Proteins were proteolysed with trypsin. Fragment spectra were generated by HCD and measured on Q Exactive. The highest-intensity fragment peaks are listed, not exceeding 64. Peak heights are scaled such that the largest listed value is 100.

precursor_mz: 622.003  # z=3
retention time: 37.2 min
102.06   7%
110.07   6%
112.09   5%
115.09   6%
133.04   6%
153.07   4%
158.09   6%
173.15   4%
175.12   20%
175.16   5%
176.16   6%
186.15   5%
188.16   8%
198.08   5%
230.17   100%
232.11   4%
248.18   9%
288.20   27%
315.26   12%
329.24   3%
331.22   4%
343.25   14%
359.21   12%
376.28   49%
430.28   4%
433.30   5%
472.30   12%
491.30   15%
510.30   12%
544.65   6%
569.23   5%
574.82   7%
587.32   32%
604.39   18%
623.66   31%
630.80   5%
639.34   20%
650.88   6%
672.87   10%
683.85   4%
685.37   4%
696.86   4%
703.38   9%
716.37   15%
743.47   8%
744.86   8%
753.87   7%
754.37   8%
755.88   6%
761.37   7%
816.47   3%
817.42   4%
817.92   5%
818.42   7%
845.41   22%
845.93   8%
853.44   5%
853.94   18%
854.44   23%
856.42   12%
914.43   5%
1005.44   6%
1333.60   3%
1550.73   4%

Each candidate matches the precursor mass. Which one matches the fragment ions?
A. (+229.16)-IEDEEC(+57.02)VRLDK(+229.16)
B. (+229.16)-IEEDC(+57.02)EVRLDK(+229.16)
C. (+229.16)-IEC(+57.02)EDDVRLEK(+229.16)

A, i.e. (+229.16)-IEDEEC(+57.02)VRLDK(+229.16).

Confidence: secure
Labelled peaks: 102.06 (imm. E), 112.09 (imm. R-NH3), 133.04 (imm. C(cam)), 230.17 (tag ion), 315.26 (a1), 343.25 (b1), 376.28 (y1), 430.28 (y5(2+)), 472.30 (b2), 491.30 (y2), 510.30 (y6(2+)), 574.82 (y7(2+)), 587.32 (b3), 604.39 (y3), 630.80 (b8(2+)), 639.34 (y8(2+)), 696.86 (y9(2+)), 716.37 (b4), 743.47 (y4-NH3), 744.86 (b10(2+)), 761.37 (y10(2+)), 817.42 (a5), 845.41 (b5), 1005.44 (b6)